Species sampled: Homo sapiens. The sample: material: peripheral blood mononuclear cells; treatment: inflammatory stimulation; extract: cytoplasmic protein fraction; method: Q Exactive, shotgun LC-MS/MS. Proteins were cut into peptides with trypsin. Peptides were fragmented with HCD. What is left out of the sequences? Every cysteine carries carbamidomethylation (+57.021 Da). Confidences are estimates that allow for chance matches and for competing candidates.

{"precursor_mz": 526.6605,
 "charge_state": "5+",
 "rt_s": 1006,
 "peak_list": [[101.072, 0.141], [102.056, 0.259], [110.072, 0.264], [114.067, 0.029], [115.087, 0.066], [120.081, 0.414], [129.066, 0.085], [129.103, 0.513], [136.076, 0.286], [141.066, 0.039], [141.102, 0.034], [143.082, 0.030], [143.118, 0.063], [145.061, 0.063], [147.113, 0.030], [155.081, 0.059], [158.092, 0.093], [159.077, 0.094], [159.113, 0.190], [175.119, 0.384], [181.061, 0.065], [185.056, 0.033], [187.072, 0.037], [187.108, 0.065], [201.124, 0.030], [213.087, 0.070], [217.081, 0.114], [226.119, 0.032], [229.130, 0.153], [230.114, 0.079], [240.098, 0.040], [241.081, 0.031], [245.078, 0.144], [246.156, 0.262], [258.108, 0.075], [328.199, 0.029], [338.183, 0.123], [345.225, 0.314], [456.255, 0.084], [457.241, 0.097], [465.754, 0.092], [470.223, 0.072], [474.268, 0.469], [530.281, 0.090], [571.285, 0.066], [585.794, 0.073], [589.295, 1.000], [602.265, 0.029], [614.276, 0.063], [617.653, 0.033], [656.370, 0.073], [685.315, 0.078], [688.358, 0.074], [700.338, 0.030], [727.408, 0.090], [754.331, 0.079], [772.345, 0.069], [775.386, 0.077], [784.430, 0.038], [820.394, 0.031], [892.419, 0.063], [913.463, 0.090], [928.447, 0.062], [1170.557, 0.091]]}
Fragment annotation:
m/z 101.072: imm Q
m/z 102.056: imm E
m/z 115.087: int. AA-CO
m/z 129.066: int. AG
m/z 141.066: int. SA-H2O
m/z 143.082: int. AA
m/z 145.061: int. SG
m/z 155.081: int. GP
m/z 158.092: y(1)-NH3+
m/z 159.077: int. SA
m/z 159.113: int. SV-CO
m/z 175.119: y(1)+
m/z 187.072: int. GE
m/z 187.108: int. SV
m/z 213.087: int. PD
m/z 217.081: int. ES
m/z 229.130: y(2)-NH3+
m/z 230.114: int. SAA
m/z 240.098: int. EQ-H2O
m/z 245.078: int. DE
m/z 246.156: y(2)+
m/z 258.108: int. EQ
m/z 328.199: y(3)-NH3+
m/z 345.225: y(3)+
m/z 456.255: y(4)-H2O+
m/z 457.241: b(10)++
m/z 470.223: int. EPDK
m/z 474.268: y(4)+
m/z 571.285: y(5)-H2O+
m/z 585.794: b(12)++
m/z 589.295: y(5)+
m/z 614.276: int. PDKESG
m/z 656.370: b(7)+
m/z 688.358: y(6)+
m/z 727.408: b(8)+
m/z 775.386: y(7)+
m/z 784.430: b(9)+
m/z 820.394: b(16)++
m/z 892.419: b(18)++
m/z 913.463: b(10)+
m/z 1170.557: b(12)+
Call: KSKGPSAAGEQEPDKESGASVDEVAR
How sure: near certain, 99%
Monoisotopic mass: 2628.2627 Da; Error: +1.3 ppm; Species: Homo sapiens; Residues the ladder does not order: K1-A7, Q11-E12, P13-E16, S17-G18